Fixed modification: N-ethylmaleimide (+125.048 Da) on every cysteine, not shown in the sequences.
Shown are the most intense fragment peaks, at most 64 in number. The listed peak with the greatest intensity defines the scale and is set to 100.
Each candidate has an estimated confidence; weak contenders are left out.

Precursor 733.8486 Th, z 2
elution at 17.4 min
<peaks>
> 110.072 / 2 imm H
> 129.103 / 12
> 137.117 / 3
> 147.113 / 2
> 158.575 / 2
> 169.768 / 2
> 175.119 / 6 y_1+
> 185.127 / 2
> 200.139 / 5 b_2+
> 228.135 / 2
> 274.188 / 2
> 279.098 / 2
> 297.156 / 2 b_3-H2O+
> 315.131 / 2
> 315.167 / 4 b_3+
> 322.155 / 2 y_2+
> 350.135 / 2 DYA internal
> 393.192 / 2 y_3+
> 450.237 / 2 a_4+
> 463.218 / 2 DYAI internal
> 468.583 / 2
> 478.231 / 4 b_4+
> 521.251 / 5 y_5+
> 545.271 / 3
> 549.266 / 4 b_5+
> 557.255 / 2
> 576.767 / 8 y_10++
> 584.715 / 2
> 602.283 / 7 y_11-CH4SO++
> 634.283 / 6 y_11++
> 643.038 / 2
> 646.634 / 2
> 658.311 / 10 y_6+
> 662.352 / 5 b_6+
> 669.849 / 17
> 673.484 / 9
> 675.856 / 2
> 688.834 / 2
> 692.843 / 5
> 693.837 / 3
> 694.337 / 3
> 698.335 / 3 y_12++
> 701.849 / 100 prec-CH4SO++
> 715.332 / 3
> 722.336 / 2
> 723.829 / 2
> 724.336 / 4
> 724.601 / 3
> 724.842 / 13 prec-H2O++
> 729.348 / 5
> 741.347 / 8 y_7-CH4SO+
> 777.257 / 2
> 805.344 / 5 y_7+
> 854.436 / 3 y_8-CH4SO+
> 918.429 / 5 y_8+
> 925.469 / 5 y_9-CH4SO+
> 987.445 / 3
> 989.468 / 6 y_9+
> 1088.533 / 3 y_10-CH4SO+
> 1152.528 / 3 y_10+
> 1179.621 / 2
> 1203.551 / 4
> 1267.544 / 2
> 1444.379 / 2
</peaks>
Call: AKDYAIM[Oxidation]HGAAM[Oxidation]R
Match confidence: 99%
PTMs: oxidation on M7 and oxidation on M12 | Molecular formula: C61H99N19O19S2 | Calculated monoisotopic mass: 1465.6806 Da | Precursor error: +1.4 ppm | Share of listed intensity explained: 66% | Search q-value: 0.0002 | Neutral mass: 1465.683 Da

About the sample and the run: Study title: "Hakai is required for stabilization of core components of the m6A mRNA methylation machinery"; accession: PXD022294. The sample was sourced from Drosophila melanogaster. The sample: strain: S2R+; material: cells; silac mix: Hakai knockdown (heavy) vs lacZ control knockdown (light), forward. Cleavage enzyme: trypsin. Fragment spectra were generated by HCD and measured on Q Exactive Plus.